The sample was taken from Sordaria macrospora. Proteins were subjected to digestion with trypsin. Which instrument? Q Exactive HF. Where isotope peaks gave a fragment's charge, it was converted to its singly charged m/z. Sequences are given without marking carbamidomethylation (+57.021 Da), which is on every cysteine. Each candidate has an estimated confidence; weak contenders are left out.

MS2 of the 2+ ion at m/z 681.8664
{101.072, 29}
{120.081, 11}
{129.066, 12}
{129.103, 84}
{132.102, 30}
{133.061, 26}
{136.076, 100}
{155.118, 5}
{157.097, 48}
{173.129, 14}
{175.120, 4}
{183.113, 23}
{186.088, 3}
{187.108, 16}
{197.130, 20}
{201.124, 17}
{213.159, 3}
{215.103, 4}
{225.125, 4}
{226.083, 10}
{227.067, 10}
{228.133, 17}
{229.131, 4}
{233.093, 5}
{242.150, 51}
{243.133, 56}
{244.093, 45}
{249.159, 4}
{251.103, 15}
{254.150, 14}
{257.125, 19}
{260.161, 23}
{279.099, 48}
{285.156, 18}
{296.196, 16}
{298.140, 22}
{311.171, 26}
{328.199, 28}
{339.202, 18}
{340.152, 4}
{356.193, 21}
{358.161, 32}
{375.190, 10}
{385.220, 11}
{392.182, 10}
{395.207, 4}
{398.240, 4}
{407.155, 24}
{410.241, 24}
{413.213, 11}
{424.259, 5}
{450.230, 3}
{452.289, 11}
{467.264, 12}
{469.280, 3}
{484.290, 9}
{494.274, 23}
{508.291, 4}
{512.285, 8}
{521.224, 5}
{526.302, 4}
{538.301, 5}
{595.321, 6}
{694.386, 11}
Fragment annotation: 132.102 (y1); 260.161 (y2); 375.190 (y3); 157.097 (b2); 228.133 (b3); 285.156 (b4); 356.193 (b5); 413.213 (b6); 512.285 (b7); 242.150 (y2-H2O); 243.133 (y2-NH3); 358.161 (y3-NH3); 521.224 (y4-NH3); 395.207 (b6-H2O); 494.274 (b7-H2O); 694.386 (b9-H2O); 129.103 (a2); 328.199 (a5); 385.220 (a6); 484.290 (a7); 129.066 (int(AG)); 173.129 (int(LS-CO)); 183.113 (int(LS-H2O)); 186.088 (int(GAG)); 201.124 (int(LS)); 213.159 (int(VL)); 244.093 (int(DQ)); 251.103 (int(YD-CO)); 257.125 (int(AGAG)); 279.099 (int(YD)); 392.182 (int(IYD)); 407.155 (int(YDQ)); 101.072 (immonium Q); 136.076 (immonium Y)
Potential peptides:
1. GVAGAGVLSIYDQL (confidence 0.99)
PTMs: none; Calculated mass: 1361.7191 Da; Precursor error: -0.6 ppm; Cleavages seen: 9 of 13; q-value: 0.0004; Protein's organism: Sordaria macrospora; Neutral mass: 1361.718 Da; Order not shown by the fragments: G1-V2, L8-Y11